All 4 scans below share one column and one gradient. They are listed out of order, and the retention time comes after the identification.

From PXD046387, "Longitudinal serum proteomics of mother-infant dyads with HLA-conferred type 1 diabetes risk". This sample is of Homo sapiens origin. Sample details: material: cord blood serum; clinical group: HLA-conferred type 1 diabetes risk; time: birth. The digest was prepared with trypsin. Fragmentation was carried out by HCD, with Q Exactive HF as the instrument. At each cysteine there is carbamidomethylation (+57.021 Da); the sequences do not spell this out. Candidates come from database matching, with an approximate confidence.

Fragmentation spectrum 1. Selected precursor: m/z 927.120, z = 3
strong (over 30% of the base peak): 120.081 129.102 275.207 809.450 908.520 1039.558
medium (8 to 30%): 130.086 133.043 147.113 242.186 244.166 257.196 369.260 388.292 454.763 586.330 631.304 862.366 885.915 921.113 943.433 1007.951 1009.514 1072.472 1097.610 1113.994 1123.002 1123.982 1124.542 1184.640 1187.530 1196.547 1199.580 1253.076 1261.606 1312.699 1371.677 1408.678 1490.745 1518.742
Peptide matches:
* LVRPEVDVMCTAFHDN(deam)EETFLKK, 0.98
Labelled peaks: 120.081 is F immonium, 129.102 is y1-H2O, 130.086 is y1-NH3, 133.043 is C(cam) immonium, 147.113 is y1, 242.186 is int LK, 257.196 is y2-H2O, 275.207 is y2, 369.260 is b3, 388.292 is y3, 454.763 is b8(2+), 631.304 is y10(2+), 809.450 is b7, 885.915 is b15(2+), 908.520 is b8, 921.113 is p-H2O(3+), 943.433 is b16(2+), 1007.951 is b17(2+), 1009.514 is y8, 1039.558 is b9, 1072.472 is b18(2+), 1113.994 is b19-H2O(2+), 1123.002 is b19(2+), 1124.542 is y9, 1187.530 is b20-H2O(2+), 1199.580 is b10, 1253.076 is b21(2+), 1261.606 is y10, 1371.677 is b12, 1408.678 is y11, 1490.745 is a13, 1518.742 is b13
Retention time: 30.2 min

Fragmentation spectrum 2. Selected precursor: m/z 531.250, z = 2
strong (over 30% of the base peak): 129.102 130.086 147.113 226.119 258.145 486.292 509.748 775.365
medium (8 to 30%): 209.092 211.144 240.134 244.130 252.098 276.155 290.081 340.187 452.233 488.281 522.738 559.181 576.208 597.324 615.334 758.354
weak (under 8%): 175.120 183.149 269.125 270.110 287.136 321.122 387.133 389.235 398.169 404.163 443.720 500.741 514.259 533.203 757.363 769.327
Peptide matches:
* (carb)-DKCEPLEK, 0.90
Labelled peaks: 129.102 is y1-H2O, 130.086 is y1-NH3, 147.113 is y1, 183.149 is int PL-CO, 211.144 is int PL, 258.145 is y2-H2O, 269.125 is b2-H2O, 270.110 is b2-NH3, 276.155 is y2, 287.136 is b2, 290.081 is int CE, 340.187 is int EPL, 387.133 is int CEP, 389.235 is y3, 443.720 is y7-NH3(2+), 452.233 is y7(2+), 486.292 is y4, 522.738 is p-NH3(2+), 559.181 is b4-NH3, 576.208 is b4, 597.324 is y5-H2O, 615.334 is y5, 775.365 is y6
Retention time: 9.4 min

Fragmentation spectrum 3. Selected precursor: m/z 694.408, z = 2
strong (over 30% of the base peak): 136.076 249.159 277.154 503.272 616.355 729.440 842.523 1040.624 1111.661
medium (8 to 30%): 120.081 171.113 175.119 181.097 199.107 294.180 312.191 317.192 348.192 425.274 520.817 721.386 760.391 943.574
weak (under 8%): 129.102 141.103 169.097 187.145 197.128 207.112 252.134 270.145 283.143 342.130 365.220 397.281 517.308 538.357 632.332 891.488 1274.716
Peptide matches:
* LYAPTILLWAAR, 0.99
Labelled peaks: 136.076 is Y immonium, 141.103 is int AP-CO, 169.097 is int AP, 171.113 is int PT-CO, 175.119 is y1, 181.097 is int PT-H2O, 199.107 is int PT, 249.159 is a2, 252.134 is int APT-H2O, 270.145 is int APT, 277.154 is b2, 294.180 is int PTI-H2O, 312.191 is int PTI, 317.192 is y3, 348.192 is b3, 365.220 is y6(2+), 425.274 is int PTIL, 503.272 is y4, 520.817 is y9(2+), 538.357 is int PTILL, 616.355 is y5, 729.440 is y6, 842.523 is y7, 943.574 is y8, 1040.624 is y9, 1111.661 is y10, 1274.716 is y11
Retention time: 38.5 min

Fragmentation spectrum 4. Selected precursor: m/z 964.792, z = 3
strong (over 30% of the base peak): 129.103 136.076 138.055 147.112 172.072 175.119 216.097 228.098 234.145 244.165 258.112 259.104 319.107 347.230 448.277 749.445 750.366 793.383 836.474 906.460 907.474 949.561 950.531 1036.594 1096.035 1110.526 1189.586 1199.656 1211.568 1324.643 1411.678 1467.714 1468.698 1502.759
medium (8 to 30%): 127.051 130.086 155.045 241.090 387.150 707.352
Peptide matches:
* GNSQESVTEQDSKDSTYSLSSTLTLSK, 0.99
Labelled peaks: 129.103 is y1-H2O, 130.086 is y1-NH3, 136.076 is Y immonium, 147.112 is y1, 155.045 is b2-NH3, 172.072 is b2, 216.097 is int SQ, 234.145 is y2, 241.090 is b3-H2O, 259.104 is b3, 347.230 is y3, 448.277 is y4, 749.445 is y7, 836.474 is y8, 949.561 is y9, 1036.594 is y10, 1096.035 is y20(2+), 1199.656 is y11, 1502.759 is y14
Retention time: 26.9 min